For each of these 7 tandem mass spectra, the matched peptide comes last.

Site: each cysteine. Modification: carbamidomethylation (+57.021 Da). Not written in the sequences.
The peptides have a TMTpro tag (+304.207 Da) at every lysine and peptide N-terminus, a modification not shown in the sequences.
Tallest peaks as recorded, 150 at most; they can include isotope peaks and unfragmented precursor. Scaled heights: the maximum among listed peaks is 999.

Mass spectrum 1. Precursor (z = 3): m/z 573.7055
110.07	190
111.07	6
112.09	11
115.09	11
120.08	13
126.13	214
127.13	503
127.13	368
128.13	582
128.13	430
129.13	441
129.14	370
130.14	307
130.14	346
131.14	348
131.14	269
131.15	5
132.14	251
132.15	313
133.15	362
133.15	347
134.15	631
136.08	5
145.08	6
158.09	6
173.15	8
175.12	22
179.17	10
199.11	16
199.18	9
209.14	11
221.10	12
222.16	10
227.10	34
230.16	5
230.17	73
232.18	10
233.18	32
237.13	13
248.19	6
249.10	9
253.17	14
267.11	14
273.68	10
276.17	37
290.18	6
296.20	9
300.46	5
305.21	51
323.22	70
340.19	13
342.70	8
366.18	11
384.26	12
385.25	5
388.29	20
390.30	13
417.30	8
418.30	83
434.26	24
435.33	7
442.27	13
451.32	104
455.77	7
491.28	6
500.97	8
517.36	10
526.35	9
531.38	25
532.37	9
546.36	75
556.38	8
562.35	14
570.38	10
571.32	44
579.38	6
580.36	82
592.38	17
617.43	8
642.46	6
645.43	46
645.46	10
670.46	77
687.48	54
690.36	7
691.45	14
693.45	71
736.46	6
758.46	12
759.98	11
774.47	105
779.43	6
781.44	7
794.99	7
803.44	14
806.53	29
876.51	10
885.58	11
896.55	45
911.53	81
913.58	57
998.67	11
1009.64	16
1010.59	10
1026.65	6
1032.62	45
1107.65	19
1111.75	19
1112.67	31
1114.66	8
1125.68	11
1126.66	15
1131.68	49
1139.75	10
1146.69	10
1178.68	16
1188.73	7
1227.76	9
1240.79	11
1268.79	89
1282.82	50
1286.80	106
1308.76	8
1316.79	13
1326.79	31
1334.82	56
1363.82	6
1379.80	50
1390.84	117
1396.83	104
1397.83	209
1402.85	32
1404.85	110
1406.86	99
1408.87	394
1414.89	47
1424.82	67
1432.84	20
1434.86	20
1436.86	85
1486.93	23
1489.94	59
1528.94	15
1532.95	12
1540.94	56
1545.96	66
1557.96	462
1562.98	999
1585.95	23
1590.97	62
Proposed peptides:
1) LLRPELLEK [90%]
Peak assignments: 112.09 = immonium R-NH3, 126.13 = reporter ion, 127.13 = reporter ion, 127.13 = reporter ion, 128.13 = reporter ion, 128.13 = reporter ion, 129.13 = reporter ion, 129.14 = reporter ion, 130.14 = reporter ion, 130.14 = reporter ion, 131.14 = reporter ion, 131.14 = reporter ion, 131.15 = reporter ion, 132.14 = reporter ion, 132.15 = reporter ion, 133.15 = reporter ion, 133.15 = reporter ion, 134.15 = reporter ion, 305.21 = tag ion, 384.26 = b4-NH3++, 390.30 = a1+, 418.30 = b1+, 451.32 = y1+, 531.38 = b2+, 562.35 = y2-H2O+, 570.38 = b7++, 580.36 = y2+, 670.46 = b3-NH3+, 687.48 = b3+, 693.45 = y3+, 806.53 = y4+, 885.58 = a5+, 896.55 = b5-NH3+, 913.58 = b5+, 998.67 = a6+, 1009.64 = b6-NH3+, 1026.65 = b6+, 1032.62 = y6+, 1111.75 = a7+, 1139.75 = b7+, 1188.73 = y7+, 1240.79 = a8+, 1268.79 = b8+

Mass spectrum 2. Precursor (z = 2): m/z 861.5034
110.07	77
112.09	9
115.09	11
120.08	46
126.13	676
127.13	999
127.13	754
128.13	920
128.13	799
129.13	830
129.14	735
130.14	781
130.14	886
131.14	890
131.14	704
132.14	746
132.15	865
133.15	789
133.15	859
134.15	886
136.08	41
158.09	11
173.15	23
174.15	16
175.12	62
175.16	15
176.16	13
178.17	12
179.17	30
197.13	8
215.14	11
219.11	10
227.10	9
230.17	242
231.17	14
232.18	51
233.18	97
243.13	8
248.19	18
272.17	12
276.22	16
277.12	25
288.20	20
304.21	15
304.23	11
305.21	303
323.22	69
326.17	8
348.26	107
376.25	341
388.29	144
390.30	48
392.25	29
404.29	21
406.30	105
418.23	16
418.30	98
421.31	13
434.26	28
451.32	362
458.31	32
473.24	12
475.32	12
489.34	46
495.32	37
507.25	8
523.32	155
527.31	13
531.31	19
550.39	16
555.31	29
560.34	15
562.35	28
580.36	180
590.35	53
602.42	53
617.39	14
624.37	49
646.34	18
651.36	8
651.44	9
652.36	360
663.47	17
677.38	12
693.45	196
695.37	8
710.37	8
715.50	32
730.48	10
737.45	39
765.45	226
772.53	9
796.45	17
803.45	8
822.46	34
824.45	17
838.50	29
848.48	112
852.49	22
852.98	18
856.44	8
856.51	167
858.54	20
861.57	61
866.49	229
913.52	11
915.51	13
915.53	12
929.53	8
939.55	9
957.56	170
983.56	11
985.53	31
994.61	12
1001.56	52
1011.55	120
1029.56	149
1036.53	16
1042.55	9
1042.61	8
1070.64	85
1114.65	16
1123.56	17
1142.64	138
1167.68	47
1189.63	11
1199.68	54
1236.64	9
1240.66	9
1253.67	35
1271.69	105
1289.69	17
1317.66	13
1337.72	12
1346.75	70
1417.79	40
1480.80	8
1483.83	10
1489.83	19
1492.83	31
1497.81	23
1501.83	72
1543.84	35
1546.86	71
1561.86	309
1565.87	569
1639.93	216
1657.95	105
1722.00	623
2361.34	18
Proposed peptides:
1) AFELTYLEK [99%]
Peak assignments: 120.08 = immonium F, 126.13 = reporter ion, 127.13 = reporter ion, 127.13 = reporter ion, 128.13 = reporter ion, 128.13 = reporter ion, 129.13 = reporter ion, 129.14 = reporter ion, 130.14 = reporter ion, 130.14 = reporter ion, 131.14 = reporter ion, 131.14 = reporter ion, 132.14 = reporter ion, 132.15 = reporter ion, 133.15 = reporter ion, 133.15 = reporter ion, 134.15 = reporter ion, 136.08 = immonium Y, 197.13 = LT-H2O internal, 215.14 = LT internal, 243.13 = EL internal, 277.12 = FE internal, 305.21 = tag ion, 348.26 = a1+, 376.25 = b1+, 451.32 = y1+, 495.32 = a2+, 507.25 = ELTY internal, 523.32 = b2+, 527.31 = y6-NH3++, 562.35 = y2-H2O+, 580.36 = y2+, 624.37 = a3+, 652.36 = b3+, 693.45 = y3+, 737.45 = a4+, 765.45 = b4+, 838.50 = y4-H2O+, 848.48 = b5-H2O+, 852.49 = p-H2O++, 856.51 = y4+, 866.49 = b5+, 939.55 = y5-H2O+, 957.56 = y5+, 1001.56 = a6+, 1011.55 = b6-H2O+, 1029.56 = b6+, 1070.64 = y6+, 1114.65 = a7+, 1142.64 = b7+, 1199.68 = y7+, 1253.67 = b8-H2O+, 1271.69 = b8+, 1346.75 = y8+, 1722.00 = p+

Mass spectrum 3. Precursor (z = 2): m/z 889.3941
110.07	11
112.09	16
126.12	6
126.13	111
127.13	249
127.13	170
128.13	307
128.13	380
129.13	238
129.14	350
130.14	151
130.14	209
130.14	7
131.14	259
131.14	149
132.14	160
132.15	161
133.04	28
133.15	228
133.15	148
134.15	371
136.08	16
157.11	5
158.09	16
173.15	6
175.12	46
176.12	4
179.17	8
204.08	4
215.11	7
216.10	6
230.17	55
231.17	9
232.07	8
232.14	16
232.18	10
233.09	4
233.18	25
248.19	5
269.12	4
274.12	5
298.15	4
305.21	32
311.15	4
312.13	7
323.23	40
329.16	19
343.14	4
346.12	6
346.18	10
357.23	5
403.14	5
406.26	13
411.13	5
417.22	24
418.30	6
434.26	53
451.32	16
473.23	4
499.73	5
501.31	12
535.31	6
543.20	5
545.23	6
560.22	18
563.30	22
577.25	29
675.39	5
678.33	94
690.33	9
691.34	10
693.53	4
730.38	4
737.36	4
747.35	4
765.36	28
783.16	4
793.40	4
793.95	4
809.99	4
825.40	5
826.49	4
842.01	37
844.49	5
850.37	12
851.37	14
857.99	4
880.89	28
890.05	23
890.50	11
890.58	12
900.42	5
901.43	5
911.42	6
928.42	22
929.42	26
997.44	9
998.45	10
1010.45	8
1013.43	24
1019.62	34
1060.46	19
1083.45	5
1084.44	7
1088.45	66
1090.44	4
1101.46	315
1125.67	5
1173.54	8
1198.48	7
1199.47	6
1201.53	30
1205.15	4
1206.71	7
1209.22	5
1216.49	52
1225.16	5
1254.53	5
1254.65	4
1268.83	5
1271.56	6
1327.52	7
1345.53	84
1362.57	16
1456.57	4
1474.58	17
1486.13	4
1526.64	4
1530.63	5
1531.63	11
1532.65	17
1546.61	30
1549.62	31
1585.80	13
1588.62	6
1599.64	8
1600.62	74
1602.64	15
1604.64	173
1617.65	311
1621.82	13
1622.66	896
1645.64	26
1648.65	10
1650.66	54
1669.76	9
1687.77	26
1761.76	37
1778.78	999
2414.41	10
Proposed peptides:
1) EEDSYCICANGR [90%]
Peak assignments: 112.09 = immonium R-NH3, 126.12 = reporter ion, 126.13 = reporter ion, 127.13 = reporter ion, 127.13 = reporter ion, 128.13 = reporter ion, 128.13 = reporter ion, 129.13 = reporter ion, 129.14 = reporter ion, 130.14 = reporter ion, 130.14 = reporter ion, 130.14 = reporter ion, 131.14 = reporter ion, 131.14 = reporter ion, 132.14 = reporter ion, 132.15 = reporter ion, 133.04 = immonium C(cam), 133.15 = reporter ion, 133.15 = reporter ion, 134.15 = reporter ion, 136.08 = immonium Y, 157.11 = y1-H2O+, 158.09 = y1-NH3+, 175.12 = y1+, 176.12 = y1+ isotope, 215.11 = y2-NH3+, 232.14 = y2+, 305.21 = tag ion, 329.16 = y3-NH3+, 346.18 = y3+, 406.26 = a1+, 417.22 = y4+, 434.26 = b1+, 535.31 = a2+, 560.22 = y5-NH3+, 563.30 = b2+, 577.25 = y5+, 678.33 = b3+, 690.33 = y6+, 737.36 = a4+, 747.35 = b4-H2O+, 765.36 = b4+, 850.37 = y7+, 900.42 = a5+, 901.43 = a5+ isotope, 928.42 = b5+, 1013.43 = y8+, 1060.46 = a6+, 1088.45 = b6+, 1173.54 = a7+, 1201.53 = b7+

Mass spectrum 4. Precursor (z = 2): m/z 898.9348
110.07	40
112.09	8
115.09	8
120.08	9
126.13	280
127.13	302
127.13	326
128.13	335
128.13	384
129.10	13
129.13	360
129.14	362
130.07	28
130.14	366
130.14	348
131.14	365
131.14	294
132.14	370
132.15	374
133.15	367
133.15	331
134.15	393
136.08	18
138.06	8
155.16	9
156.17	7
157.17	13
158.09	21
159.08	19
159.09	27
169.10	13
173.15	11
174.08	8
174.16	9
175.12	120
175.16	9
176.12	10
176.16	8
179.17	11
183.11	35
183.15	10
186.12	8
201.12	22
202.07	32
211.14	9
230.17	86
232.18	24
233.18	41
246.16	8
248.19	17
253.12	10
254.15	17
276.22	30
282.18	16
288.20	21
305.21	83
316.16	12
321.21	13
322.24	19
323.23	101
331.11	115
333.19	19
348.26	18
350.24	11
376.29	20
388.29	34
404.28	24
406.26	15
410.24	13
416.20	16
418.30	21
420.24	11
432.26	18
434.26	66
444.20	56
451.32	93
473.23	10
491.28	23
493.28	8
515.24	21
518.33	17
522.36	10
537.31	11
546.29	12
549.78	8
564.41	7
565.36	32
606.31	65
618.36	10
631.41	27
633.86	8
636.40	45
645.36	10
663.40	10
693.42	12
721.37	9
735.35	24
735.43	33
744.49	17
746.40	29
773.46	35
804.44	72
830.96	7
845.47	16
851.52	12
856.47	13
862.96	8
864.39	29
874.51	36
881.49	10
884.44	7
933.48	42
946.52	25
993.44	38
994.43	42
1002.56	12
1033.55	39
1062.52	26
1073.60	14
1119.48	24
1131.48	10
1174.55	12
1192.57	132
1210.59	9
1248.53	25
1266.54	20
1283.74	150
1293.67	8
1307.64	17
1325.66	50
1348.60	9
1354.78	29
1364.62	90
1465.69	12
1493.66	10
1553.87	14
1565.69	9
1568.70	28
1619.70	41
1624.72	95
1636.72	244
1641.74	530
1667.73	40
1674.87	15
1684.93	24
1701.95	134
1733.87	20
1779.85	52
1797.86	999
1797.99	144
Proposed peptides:
1) EGDEEEWSVVSAR [90%]
Peak assignments: 112.09 = immonium R-NH3, 126.13 = reporter ion, 127.13 = reporter ion, 127.13 = reporter ion, 128.13 = reporter ion, 128.13 = reporter ion, 129.13 = reporter ion, 129.14 = reporter ion, 130.14 = reporter ion, 130.14 = reporter ion, 131.14 = reporter ion, 131.14 = reporter ion, 132.14 = reporter ion, 132.15 = reporter ion, 133.15 = reporter ion, 133.15 = reporter ion, 134.15 = reporter ion, 158.09 = y1-NH3+, 159.09 = immonium W, 175.12 = y1+, 176.12 = y1+ isotope, 246.16 = y2+, 305.21 = tag ion, 316.16 = y3-NH3+, 333.19 = y3+, 406.26 = a1+, 432.26 = y4+, 434.26 = b1+, 491.28 = b2+, 606.31 = b3+, 618.36 = y6+, 735.35 = b4+, 804.44 = y7+, 864.39 = b5+, 933.48 = y8+, 993.44 = b6+, 994.43 = b6+ isotope, 1062.52 = y9+, 1248.53 = b8-H2O+, 1266.54 = b8+

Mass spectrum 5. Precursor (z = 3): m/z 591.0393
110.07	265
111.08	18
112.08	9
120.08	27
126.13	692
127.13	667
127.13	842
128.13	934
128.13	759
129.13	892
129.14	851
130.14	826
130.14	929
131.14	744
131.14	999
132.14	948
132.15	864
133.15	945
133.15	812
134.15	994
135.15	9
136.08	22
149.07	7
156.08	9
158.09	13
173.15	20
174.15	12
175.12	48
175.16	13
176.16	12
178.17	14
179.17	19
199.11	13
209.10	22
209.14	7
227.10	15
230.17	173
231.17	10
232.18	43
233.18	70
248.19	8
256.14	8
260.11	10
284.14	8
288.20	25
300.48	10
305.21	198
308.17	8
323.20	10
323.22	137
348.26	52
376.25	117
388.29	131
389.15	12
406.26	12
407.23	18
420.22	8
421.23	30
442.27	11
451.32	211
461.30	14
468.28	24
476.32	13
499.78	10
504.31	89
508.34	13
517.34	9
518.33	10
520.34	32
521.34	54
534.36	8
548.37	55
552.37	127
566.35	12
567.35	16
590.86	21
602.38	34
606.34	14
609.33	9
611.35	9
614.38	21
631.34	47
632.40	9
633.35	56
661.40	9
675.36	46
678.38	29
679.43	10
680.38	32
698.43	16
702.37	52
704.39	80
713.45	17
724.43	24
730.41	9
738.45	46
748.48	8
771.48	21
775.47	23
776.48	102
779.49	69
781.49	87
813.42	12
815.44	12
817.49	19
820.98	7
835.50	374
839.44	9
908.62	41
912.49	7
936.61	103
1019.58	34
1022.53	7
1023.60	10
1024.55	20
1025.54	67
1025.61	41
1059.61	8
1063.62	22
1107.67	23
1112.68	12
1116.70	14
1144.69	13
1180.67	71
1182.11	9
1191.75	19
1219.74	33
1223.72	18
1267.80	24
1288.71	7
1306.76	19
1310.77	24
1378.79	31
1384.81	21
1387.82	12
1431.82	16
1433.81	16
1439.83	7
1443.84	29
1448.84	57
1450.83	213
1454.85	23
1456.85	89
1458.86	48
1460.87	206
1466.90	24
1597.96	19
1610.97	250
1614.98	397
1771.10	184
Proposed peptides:
1) AQKPWTK [99%]
Peak assignments: 126.13 = reporter ion, 127.13 = reporter ion, 127.13 = reporter ion, 128.13 = reporter ion, 128.13 = reporter ion, 129.13 = reporter ion, 129.14 = reporter ion, 130.14 = reporter ion, 130.14 = reporter ion, 131.14 = reporter ion, 131.14 = reporter ion, 132.14 = reporter ion, 132.15 = reporter ion, 133.15 = reporter ion, 133.15 = reporter ion, 134.15 = reporter ion, 135.15 = reporter ion, 305.21 = tag ion, 348.26 = a1+, 376.25 = b1+, 451.32 = y1+, 476.32 = a2+, 504.31 = b2+, 517.34 = b4++, 534.36 = y2-H2O+, 552.37 = y2+, 698.43 = y6++, 738.45 = y3+, 817.49 = y4-H2O+, 835.50 = y4+, 908.62 = a3+, 936.61 = b3+, 1191.75 = a5+, 1219.74 = b5+, 1267.80 = y5+, 1771.10 = p+

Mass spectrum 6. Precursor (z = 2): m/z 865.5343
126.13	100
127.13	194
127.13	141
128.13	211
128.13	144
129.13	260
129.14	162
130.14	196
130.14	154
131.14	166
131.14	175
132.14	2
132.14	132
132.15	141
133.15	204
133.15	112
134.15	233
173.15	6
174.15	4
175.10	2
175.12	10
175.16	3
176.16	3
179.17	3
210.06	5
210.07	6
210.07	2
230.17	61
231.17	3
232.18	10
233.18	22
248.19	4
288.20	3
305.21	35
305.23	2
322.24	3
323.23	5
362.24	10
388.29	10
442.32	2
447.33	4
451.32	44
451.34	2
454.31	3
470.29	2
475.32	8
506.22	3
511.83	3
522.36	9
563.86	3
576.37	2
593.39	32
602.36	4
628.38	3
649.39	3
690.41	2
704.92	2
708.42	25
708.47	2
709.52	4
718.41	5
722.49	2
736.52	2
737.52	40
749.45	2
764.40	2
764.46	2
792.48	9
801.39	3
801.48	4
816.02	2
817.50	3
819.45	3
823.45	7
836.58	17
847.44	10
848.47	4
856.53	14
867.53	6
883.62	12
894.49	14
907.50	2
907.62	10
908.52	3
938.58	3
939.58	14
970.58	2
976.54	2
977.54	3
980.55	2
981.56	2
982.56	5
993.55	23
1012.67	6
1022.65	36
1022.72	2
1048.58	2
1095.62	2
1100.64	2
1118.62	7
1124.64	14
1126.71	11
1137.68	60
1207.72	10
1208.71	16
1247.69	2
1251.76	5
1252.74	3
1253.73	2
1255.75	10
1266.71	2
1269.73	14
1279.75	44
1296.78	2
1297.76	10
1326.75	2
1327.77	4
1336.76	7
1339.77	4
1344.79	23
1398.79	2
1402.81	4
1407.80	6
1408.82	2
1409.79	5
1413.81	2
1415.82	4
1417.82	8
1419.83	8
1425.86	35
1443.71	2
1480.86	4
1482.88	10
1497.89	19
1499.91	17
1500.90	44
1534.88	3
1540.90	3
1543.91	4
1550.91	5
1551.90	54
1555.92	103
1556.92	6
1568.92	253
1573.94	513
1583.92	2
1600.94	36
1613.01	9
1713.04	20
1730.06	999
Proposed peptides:
1) KVADDAAK [90%]
Peak assignments: 126.13 = reporter ion, 127.13 = reporter ion, 127.13 = reporter ion, 128.13 = reporter ion, 128.13 = reporter ion, 129.13 = reporter ion, 129.14 = reporter ion, 130.14 = reporter ion, 130.14 = reporter ion, 131.14 = reporter ion, 131.14 = reporter ion, 132.14 = reporter ion, 132.14 = reporter ion, 132.15 = reporter ion, 133.15 = reporter ion, 133.15 = reporter ion, 134.15 = reporter ion, 305.21 = tag ion, 451.32 = y1+, 511.83 = b4++, 522.36 = y2+, 576.37 = y3-NH3+, 593.39 = y3+, 690.41 = y4-H2O+, 708.42 = y4+, 709.52 = a1+, 737.52 = b1+, 823.45 = y5+, 836.58 = b2+, 856.53 = p-H2O++, 894.49 = y6+, 907.62 = b3+, 993.55 = y7+, 1022.65 = b4+, 1137.68 = b5+, 1208.71 = b6+, 1251.76 = a7+, 1279.75 = b7+, 1730.06 = p+

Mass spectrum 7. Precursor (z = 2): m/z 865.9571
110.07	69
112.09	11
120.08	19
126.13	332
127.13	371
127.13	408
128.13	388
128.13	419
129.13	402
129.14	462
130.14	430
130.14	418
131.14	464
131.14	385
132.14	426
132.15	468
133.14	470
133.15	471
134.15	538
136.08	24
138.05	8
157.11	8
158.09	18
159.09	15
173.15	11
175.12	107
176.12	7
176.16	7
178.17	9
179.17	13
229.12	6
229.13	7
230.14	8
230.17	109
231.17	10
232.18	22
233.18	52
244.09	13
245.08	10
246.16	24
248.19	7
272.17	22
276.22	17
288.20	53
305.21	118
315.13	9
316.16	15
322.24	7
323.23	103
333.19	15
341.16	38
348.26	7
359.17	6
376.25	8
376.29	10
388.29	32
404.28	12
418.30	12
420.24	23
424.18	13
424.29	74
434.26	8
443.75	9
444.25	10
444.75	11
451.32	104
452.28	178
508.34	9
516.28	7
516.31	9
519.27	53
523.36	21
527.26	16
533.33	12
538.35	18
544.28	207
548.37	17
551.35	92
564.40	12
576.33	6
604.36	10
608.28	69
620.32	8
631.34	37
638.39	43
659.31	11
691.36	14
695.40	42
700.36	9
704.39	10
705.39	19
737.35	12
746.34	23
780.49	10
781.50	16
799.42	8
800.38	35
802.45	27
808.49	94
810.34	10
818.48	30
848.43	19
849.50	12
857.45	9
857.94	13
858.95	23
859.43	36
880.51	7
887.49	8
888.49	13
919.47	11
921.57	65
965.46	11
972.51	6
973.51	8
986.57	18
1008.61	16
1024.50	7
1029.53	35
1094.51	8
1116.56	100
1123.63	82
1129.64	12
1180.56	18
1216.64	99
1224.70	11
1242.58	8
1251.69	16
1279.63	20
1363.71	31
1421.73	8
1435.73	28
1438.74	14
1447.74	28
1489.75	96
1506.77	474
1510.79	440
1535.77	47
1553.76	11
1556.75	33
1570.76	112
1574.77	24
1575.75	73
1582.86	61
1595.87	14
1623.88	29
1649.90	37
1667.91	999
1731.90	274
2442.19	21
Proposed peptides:
1) FVSGILSDQM[Oxidation]SAR [99%]
Peak assignments: 112.09 = immonium R-NH3, 120.08 = immonium F, 126.13 = reporter ion, 127.13 = reporter ion, 127.13 = reporter ion, 128.13 = reporter ion, 128.13 = reporter ion, 129.13 = reporter ion, 129.14 = reporter ion, 130.14 = reporter ion, 130.14 = reporter ion, 131.14 = reporter ion, 131.14 = reporter ion, 132.14 = reporter ion, 132.15 = reporter ion, 133.14 = reporter ion, 133.15 = reporter ion, 134.15 = reporter ion, 157.11 = y1-H2O+, 158.09 = y1-NH3+, 175.12 = y1+, 176.12 = y1+ isotope, 229.13 = y2-NH3+, 246.16 = y2+, 305.21 = tag ion, 316.16 = y3-NH3+, 333.19 = y3+, 424.29 = a1+, 452.28 = b1+, 523.36 = a2+, 544.28 = y5-CH4SO+, 551.35 = b2+, 608.28 = y5+, 638.39 = b3+, 659.31 = y6-CH4SO+, 695.40 = b4+, 746.34 = y7-CH4SO+, 780.49 = a5+, 808.49 = b5+, 810.34 = y7+, 857.45 = p-NH3++, 859.43 = y8-CH4SO+, 921.57 = b6+, 972.51 = y9-CH4SO+, 1008.61 = b7+, 1029.53 = y10-CH4SO+, 1116.56 = y11-CH4SO+, 1123.63 = b8+, 1180.56 = y11+, 1251.69 = b9+, 1279.63 = y12+

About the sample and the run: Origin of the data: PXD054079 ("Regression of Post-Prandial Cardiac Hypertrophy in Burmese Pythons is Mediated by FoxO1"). This one is from Python bivittatus. The study asks how post-prandial cardiac hypertrophy in Burmese pythons regresses during fasting after a meal. Python ventricular tissue from several feeding timepoints (2 pythons per timepoint, 2 preparations per ventricle) was profiled by TMT-based proteomics alongside transcriptomics, and FoxO1 function was tested in cultured cardiomyocytes treated with post-fed python plasma. Proteins were digested with trypsin. Which instrument? Q Exactive HF-X. Fragments with a clear isotope pattern were recalculated as singly charged ions.